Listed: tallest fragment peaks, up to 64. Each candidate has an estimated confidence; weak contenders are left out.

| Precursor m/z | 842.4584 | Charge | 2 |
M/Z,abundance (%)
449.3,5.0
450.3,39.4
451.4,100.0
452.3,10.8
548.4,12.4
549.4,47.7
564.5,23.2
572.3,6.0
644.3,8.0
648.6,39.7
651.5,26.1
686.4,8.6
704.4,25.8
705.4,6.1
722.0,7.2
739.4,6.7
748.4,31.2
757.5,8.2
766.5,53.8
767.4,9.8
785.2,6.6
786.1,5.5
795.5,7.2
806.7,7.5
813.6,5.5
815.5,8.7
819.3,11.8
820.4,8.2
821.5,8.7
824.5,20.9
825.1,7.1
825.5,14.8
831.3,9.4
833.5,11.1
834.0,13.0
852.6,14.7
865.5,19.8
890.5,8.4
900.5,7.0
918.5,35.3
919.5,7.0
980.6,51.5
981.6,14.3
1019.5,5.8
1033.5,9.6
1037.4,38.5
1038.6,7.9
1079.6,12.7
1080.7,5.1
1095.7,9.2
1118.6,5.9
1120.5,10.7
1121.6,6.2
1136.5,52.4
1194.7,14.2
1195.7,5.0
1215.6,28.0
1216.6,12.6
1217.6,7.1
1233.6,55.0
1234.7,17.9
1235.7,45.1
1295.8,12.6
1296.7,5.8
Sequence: GLAFTDVDVDSIK[TMTpro] (99%)
PTMs: a TMTpro tag on K13 | Chemical formula: C69[13C]7H123N15[15N]2O25 | Calculated monoisotopic mass: 1682.9052 Da | Error: -1.7 ppm
Fragment assignments: y1 at 451.4; y1 13C at 452.3; y2 at 564.5; y9²⁺ at 648.6; y3 at 651.5; b7-H2O at 686.4; b7 at 704.4; b7 13C at 705.4; y10²⁺ at 722.0; y11²⁺ at 757.5; y4 at 766.5; y4 13C at 767.4; b8 at 819.3; prec-H2O²⁺ at 833.5; y5 at 865.5; a9 at 890.5; b9-H2O at 900.5; b9 at 918.5; b9 13C at 919.5; y6 at 980.6; y6 13C at 981.6; b10 at 1033.5; y7 at 1079.6; y7 13C at 1080.7; b11 at 1120.5; b11 13C at 1121.6; y8 at 1194.7; y8 13C at 1195.7; b12-H2O at 1215.6; b12-H2O 13C at 1216.6; b12 at 1233.6; b12 13C at 1234.7; y9 at 1295.8; y9 13C at 1296.7

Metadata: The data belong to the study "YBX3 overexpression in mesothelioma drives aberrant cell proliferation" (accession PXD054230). The sample material stems from Homo sapiens. Conditions of this sample: material: cultured cells; extract: OOPS interface (RNA-bound proteins); mixed conditions: mesothelioma patient-derived cell lines 7T, 8T, 13T and healthy primary control cells. The digesting enzyme was trypsin. Instrument: Orbitrap Fusion Lumos, CID. Fragment m/z values are accurate only to about 0.5.